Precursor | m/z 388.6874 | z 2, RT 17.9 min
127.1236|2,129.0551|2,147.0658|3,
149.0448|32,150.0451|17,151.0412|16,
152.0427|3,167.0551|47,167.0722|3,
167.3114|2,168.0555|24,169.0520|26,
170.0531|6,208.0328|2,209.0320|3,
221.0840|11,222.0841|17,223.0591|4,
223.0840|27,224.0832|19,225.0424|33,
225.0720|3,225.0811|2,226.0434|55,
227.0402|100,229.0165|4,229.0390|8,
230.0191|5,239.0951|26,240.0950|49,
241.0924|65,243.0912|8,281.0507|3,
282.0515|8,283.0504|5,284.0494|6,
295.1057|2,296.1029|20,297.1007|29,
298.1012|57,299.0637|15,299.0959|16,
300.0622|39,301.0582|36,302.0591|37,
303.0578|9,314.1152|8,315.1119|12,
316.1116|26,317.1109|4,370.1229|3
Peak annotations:
b3 316.11
b3-H2O 298.10
Call: EADSLLE, 25%; else EADSLIE, 25%
Neutral mass: 775.360 Da

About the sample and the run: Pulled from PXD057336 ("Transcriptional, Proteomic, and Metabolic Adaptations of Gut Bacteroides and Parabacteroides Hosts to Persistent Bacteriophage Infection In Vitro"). The digestion used trypsin. Recorded with HCD fragmentation (instrument: Orbitrap Exploris 480).